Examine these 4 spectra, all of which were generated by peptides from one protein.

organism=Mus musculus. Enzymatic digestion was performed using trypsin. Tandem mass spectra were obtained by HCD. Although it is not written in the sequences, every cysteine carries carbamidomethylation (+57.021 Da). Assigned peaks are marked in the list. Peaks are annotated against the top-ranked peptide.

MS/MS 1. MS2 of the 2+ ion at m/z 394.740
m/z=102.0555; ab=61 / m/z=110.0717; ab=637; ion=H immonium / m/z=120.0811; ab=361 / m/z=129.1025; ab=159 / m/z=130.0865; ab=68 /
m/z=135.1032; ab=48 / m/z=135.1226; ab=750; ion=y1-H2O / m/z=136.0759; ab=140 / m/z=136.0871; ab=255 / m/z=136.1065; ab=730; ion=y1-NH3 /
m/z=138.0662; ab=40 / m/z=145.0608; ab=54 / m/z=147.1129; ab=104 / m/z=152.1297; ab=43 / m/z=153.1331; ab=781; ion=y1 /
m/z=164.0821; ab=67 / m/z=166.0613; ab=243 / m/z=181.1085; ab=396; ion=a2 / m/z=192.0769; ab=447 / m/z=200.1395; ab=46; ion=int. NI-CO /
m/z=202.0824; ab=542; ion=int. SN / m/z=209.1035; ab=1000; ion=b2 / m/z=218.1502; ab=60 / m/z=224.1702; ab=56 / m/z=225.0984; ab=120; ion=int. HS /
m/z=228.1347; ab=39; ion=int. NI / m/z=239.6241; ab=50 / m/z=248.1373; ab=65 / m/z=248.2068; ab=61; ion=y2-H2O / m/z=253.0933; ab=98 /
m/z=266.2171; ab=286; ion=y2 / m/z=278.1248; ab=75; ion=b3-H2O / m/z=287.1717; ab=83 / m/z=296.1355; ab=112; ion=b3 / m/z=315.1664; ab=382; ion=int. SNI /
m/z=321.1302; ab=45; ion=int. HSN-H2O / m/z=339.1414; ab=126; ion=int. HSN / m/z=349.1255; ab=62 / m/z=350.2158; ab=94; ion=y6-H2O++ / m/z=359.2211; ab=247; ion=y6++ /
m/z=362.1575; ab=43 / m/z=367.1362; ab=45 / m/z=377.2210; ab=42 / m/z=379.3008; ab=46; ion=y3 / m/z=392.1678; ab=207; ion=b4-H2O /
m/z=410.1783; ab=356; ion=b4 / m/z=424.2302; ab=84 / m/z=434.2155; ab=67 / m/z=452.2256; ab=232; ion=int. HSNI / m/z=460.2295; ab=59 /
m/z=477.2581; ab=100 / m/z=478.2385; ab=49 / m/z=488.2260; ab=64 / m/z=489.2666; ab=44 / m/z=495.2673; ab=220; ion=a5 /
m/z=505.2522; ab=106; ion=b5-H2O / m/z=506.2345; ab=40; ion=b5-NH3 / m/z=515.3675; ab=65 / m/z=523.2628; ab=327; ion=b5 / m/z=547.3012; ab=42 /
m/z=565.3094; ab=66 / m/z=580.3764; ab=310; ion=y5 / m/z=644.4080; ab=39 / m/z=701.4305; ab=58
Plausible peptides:
1) AHSNILK[Label:13C(6)] | very strong

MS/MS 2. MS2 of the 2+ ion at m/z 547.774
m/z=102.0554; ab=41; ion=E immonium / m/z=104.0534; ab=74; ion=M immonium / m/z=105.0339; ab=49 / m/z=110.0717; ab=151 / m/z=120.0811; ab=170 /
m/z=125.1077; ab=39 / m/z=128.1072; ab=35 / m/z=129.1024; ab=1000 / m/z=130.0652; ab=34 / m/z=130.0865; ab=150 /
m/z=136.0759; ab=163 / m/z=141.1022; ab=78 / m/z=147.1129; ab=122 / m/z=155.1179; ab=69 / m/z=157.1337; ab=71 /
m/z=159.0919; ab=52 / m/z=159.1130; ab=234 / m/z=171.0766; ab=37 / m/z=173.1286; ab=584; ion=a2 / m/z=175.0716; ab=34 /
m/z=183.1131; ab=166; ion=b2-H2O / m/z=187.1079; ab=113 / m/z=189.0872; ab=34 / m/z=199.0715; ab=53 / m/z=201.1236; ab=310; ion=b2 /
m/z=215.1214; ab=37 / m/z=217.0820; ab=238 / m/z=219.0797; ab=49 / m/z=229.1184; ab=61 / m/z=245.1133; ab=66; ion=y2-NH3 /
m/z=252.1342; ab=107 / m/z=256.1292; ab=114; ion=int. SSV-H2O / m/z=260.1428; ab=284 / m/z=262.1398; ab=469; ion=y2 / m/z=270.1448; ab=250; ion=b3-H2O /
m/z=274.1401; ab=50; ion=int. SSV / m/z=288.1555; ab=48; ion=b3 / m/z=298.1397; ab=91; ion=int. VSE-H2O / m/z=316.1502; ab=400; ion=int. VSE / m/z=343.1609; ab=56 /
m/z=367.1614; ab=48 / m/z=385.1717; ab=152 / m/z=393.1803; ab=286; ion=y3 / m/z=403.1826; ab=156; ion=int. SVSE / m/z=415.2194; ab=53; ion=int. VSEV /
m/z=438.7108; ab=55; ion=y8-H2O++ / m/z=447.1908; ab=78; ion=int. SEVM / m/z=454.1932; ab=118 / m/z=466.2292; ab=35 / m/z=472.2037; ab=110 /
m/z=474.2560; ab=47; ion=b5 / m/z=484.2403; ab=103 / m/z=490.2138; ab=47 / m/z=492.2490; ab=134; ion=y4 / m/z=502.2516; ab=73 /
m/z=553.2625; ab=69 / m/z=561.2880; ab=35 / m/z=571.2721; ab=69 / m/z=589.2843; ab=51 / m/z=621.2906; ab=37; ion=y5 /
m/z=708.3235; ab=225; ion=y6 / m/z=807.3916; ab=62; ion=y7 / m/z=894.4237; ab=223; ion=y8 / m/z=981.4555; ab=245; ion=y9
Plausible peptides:
1) ISSVSEVMKD | very strong

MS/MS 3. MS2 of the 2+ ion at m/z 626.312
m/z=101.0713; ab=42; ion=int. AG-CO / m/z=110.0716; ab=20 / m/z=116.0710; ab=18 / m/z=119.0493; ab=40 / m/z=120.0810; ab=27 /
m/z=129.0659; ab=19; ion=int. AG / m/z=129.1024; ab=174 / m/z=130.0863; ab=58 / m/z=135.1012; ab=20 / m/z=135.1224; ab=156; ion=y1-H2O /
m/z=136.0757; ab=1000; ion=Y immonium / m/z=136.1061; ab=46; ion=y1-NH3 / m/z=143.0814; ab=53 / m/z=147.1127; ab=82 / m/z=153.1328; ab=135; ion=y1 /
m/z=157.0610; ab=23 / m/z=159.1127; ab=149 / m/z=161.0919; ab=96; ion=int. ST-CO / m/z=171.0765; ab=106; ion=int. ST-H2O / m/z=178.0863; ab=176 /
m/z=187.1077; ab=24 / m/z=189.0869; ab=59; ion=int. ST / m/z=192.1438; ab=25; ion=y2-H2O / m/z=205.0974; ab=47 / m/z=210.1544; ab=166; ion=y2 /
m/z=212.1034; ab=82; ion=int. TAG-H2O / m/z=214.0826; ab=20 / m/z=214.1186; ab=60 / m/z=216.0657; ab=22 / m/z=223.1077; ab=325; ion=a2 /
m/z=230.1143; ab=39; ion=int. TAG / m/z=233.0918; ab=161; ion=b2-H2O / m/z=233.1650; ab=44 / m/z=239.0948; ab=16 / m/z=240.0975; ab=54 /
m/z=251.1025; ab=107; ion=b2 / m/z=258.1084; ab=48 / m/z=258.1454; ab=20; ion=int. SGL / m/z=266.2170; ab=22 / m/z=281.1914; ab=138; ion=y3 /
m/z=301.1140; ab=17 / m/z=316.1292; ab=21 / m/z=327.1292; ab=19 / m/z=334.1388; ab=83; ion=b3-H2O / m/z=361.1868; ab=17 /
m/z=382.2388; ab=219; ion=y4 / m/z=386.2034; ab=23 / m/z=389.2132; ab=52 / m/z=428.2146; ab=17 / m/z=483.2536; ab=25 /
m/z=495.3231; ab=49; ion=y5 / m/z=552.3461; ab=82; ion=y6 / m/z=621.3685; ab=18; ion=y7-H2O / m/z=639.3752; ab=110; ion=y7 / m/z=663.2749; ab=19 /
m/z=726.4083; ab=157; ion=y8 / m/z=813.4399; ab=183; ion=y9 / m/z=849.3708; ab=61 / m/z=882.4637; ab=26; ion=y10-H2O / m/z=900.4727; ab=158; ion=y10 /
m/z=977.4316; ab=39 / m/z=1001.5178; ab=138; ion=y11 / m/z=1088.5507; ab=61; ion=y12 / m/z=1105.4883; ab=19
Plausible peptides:
1) YSTSSSSGLTAGK[Label:13C(6)] | very strong

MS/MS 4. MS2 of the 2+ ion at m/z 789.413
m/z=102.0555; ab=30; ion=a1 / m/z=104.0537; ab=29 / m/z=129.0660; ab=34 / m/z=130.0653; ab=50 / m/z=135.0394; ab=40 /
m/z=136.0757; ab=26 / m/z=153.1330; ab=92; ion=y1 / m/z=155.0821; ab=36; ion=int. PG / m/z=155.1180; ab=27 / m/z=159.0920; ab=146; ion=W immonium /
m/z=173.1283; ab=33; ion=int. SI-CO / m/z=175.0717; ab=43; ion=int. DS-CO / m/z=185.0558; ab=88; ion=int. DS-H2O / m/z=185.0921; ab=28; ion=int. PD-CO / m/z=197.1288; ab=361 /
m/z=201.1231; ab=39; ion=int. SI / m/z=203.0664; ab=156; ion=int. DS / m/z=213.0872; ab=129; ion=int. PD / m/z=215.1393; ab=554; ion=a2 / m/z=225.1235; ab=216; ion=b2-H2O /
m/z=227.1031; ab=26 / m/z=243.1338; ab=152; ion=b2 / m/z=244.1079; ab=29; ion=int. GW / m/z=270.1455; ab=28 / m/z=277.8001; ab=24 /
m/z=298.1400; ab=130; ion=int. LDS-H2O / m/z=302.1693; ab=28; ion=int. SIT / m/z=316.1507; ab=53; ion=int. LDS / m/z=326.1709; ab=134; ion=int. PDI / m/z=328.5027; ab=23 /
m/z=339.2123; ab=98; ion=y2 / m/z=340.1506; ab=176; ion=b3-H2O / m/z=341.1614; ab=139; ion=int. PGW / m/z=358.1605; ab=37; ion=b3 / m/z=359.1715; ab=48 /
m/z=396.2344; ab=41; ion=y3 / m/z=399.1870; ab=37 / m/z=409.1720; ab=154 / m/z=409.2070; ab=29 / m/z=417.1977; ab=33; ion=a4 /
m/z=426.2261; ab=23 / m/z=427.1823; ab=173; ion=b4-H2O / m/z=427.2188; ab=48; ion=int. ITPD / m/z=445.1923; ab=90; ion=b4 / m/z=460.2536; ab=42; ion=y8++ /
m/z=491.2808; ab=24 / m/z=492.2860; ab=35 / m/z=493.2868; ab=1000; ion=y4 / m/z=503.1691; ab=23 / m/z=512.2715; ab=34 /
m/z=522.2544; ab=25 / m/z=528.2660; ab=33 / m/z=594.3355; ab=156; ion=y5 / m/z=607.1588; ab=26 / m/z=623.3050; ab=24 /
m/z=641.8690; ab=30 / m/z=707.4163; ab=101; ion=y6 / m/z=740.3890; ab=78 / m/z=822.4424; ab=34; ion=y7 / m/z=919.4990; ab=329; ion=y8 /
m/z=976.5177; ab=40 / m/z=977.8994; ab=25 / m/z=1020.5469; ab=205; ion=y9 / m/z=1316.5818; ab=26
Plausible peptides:
1) ELDSITPDITPGWK[Label:13C(6)] | very strong

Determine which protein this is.
MICOS complex subunit Mic60 (Immt, Q8CAQ8).

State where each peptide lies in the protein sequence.
YSTSSSSGLTAGK (33-45), ISSVSEVMKD (111-120), AHSNILK (250-256), ELDSITPDITPGWK (371-384).

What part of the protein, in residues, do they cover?
6% coverage, from 44 of 757 residues.